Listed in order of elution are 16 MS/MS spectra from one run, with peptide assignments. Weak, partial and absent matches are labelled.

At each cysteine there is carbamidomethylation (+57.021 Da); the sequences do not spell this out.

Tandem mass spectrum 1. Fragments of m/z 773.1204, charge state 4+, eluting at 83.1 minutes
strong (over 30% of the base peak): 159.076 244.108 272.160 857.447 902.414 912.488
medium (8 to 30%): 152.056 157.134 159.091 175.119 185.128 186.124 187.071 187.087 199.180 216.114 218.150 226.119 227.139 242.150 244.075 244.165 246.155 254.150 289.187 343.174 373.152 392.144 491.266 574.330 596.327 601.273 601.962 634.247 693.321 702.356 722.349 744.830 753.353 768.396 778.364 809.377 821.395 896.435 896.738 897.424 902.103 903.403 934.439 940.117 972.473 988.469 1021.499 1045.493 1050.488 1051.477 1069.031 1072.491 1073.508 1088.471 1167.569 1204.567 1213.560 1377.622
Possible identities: unknown

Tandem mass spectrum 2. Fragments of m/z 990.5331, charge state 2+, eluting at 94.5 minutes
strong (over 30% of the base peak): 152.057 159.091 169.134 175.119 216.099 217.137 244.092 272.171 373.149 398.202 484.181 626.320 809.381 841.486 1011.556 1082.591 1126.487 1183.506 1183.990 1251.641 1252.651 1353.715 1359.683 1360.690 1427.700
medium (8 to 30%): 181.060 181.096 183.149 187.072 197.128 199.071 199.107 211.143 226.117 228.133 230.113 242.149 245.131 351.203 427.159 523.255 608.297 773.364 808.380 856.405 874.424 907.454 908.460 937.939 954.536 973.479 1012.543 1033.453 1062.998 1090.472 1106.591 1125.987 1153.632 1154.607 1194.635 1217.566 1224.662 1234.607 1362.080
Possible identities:
- AALAGSGVEAAAGPAALVEAGAR | 0.90
Peaks accounted for:
175.119,y1
954.536,y10
1011.556,y11
1082.591,y12
1153.632,y13
1224.662,y14
1353.715,y15

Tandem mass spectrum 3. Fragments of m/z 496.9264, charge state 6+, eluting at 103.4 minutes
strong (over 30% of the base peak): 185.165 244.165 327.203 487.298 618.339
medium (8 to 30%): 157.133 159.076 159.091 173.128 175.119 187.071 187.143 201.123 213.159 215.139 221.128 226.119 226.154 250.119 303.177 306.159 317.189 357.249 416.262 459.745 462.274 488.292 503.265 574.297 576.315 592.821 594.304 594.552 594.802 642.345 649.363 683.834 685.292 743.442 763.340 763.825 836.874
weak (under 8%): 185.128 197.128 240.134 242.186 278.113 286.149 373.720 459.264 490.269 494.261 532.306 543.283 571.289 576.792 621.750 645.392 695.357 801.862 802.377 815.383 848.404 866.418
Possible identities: none found

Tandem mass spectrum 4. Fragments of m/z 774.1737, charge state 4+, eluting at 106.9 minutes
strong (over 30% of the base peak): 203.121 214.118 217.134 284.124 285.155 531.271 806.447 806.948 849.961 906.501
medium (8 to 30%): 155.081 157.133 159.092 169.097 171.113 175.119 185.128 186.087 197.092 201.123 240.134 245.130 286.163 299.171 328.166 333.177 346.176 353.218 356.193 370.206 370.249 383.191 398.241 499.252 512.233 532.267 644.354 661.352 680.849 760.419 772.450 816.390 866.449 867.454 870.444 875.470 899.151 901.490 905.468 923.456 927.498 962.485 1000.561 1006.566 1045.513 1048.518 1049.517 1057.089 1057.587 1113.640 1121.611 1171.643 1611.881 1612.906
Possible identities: none found
Seems to contain ions of: VNAIAPGEVETSILSPGTDKIVEKLPMQR [z=4] - y1 175.119, b2 214.118, b3 285.155, b4 398.241, y4 531.271, y5 644.354, y6 772.450, y7 901.490, y8 1000.561, y9 1113.640, y14 1611.881

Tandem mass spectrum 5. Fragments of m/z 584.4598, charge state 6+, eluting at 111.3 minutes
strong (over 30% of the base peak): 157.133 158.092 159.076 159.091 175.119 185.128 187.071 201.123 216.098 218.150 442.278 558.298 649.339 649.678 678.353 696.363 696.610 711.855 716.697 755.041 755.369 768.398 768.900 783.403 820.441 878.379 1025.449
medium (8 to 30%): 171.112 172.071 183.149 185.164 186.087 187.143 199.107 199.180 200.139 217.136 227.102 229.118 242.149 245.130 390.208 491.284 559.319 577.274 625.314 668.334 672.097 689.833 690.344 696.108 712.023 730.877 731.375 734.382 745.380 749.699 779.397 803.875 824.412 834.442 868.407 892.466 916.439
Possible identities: none found

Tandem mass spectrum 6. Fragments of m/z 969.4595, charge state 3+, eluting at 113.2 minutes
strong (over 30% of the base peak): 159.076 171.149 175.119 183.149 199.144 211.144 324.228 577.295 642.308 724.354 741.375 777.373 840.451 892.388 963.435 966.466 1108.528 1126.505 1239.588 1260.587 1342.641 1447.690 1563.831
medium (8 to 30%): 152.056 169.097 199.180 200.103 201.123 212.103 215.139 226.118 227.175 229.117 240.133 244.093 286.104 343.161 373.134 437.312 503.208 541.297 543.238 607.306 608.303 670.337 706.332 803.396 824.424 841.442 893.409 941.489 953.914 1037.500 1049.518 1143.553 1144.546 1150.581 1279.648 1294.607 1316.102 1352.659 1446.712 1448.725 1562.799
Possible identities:
- EGGEWKQISWEQAIDEIGDGMMKIR | 0.45
Peaks accounted for:
159.076,a2
175.119,y1
244.093,b3
373.134,b4
1037.500,y18-H2O++
1448.725,y13
Apparently also in the isolation window: VVVNEEAVTSDAQPLLIYADAEKGSASAG [z=3] - b2 199.144, b5 541.297, y7 577.295, b6 670.337, y8 706.332, b7 741.375, y9 777.373, b8 840.451, b9 941.489, y11 963.435, y12 1126.505, b11 1143.553, y13 1239.588, b13 1342.641, y16 1562.799

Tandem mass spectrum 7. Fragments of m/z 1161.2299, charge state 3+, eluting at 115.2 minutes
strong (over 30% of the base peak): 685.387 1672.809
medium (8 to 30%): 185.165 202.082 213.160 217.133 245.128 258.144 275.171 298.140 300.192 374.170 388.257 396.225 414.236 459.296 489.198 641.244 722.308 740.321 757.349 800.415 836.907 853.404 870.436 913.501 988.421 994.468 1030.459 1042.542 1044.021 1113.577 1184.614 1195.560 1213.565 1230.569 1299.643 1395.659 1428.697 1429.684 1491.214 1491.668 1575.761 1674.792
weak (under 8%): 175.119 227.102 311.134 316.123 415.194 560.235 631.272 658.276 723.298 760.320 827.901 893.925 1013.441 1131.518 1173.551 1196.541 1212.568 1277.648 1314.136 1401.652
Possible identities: no peptide assigned

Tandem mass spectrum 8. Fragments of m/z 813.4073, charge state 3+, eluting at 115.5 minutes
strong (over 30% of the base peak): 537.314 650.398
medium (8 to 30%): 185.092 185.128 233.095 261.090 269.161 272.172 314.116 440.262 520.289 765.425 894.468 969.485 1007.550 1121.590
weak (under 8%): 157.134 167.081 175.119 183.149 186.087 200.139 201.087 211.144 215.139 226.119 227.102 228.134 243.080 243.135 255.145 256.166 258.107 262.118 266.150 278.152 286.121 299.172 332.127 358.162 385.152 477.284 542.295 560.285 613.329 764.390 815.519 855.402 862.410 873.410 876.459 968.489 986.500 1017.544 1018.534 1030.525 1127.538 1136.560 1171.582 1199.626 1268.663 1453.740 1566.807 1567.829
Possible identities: unassigned
Seems to contain ions of: EMAADNKILGQFNLEDIPPAPR [z=3] - y1 175.119, b2 261.090, y2 272.172, b3 332.127, y4 440.262, y5 537.314, y6 650.398, y7 765.425, b8 873.410, y8 894.468, b9 986.500, y9 1007.550, y10 1121.590, b11 1171.582, y11 1268.663, y13 1453.740

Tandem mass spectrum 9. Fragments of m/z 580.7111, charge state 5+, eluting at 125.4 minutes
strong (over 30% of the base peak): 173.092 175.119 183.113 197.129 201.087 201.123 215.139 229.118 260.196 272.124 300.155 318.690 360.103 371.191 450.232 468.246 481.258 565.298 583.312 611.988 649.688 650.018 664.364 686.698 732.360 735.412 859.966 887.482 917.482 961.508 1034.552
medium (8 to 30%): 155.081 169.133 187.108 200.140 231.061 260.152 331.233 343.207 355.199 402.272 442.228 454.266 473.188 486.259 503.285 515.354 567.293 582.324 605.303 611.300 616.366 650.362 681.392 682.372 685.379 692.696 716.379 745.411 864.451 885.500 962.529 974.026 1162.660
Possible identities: not identified

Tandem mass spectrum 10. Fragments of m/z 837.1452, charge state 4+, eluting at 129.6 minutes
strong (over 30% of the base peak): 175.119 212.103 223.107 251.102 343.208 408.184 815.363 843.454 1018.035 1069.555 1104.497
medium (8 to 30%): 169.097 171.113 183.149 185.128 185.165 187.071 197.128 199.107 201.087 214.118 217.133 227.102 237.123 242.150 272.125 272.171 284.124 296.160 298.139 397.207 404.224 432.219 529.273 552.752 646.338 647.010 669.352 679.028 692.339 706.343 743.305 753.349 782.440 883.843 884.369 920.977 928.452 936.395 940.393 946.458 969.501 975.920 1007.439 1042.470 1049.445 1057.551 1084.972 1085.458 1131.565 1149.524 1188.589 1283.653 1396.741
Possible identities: unassigned

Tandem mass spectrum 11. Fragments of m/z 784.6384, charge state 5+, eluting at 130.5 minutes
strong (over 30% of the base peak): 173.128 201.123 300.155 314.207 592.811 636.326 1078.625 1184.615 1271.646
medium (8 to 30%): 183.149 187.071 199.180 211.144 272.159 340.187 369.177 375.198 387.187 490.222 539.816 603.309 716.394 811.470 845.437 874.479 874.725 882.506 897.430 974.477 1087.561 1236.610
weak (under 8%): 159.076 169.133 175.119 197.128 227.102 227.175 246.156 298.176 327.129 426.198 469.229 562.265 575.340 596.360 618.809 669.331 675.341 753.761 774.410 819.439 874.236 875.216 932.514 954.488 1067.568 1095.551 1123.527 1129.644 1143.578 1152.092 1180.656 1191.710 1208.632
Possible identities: no peptide assigned
Seems to contain ions of: TVLIPAENEKDLPEIPDNVKEGLTIIPVAHVSEVLK [z=5] - b2 201.123, b3 314.207, y5 575.340, y7 811.470, y8 882.506, y10 1078.625, y11 1191.710

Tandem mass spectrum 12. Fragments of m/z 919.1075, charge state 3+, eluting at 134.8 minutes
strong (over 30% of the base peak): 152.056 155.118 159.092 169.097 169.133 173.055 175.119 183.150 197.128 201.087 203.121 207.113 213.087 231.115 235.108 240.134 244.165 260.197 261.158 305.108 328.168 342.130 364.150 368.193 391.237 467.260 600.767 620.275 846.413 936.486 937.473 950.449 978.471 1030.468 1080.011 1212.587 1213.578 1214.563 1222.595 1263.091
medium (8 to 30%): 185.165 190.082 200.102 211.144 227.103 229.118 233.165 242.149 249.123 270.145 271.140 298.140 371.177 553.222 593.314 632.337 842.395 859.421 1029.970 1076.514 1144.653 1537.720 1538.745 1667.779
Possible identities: no reliable match

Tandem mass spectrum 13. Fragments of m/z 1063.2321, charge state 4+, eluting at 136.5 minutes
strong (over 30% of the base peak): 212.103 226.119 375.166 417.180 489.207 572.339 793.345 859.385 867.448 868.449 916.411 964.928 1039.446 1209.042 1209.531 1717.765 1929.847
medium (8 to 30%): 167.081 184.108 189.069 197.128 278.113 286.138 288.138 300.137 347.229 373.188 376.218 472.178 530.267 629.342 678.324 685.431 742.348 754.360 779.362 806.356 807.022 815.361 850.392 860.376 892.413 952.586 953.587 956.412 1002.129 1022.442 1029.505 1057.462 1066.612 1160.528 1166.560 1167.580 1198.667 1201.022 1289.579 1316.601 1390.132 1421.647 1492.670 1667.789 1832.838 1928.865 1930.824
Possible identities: none found
Seems to contain ions of: MGVEIVPSHNELDYTFPNYNPNPEAMEMLHDMADTVK [z=4] - b2 189.069, b3 288.138, y3 347.229, b4 417.180, b5 530.267, y7 779.362, y9 1029.505, y11 1289.579, y15 1717.765, y17 1928.865

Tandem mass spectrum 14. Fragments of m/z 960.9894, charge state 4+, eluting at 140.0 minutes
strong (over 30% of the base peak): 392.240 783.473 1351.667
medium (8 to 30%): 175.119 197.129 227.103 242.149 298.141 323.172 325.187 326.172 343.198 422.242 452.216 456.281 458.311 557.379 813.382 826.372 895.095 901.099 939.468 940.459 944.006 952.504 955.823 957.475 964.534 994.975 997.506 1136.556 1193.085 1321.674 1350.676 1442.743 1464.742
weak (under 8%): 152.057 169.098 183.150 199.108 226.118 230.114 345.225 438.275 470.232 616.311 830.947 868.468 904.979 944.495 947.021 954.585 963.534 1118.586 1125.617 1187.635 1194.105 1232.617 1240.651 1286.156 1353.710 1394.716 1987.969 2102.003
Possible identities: not identified

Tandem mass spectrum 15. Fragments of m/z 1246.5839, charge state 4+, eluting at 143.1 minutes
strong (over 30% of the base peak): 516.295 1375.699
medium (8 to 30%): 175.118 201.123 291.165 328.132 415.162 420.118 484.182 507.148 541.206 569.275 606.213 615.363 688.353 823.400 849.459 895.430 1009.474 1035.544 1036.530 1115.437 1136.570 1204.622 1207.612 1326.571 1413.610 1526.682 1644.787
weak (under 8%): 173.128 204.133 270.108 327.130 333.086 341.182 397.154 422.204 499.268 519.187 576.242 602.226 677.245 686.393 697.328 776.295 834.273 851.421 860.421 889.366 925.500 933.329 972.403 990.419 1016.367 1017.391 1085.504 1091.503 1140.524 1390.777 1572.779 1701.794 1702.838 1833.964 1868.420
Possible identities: unidentified

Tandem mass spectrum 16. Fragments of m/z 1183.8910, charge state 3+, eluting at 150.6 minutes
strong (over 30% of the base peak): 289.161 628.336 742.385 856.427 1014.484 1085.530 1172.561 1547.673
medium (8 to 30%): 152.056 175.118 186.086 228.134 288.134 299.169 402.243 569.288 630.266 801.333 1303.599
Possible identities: no confident match
Seems to contain ions of: WTLNALVSAEEMGITSANIDEMSAGTNNPEINR [z=3] - y1 175.118, b2 288.134, y2 289.161, y3 402.243, y6 742.385, y7 856.427, y10 1085.530, y11 1172.561, y12 1303.599, y14 1547.673

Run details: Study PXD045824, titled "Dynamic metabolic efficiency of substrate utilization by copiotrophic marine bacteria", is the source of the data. The study covers Alteromonas macleodii and Ruegeria pomeroyi DSS-3. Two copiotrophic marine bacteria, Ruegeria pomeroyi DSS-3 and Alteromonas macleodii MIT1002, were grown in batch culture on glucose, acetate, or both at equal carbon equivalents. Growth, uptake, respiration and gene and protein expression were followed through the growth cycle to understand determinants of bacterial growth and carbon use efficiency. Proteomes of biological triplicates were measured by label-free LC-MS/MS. Conditions of this sample: strain: DSS-3; material: cells; medium: glucose + acetate. Digestion of the proteins employed trypsin. Instrument of acquisition: Orbitrap Fusion.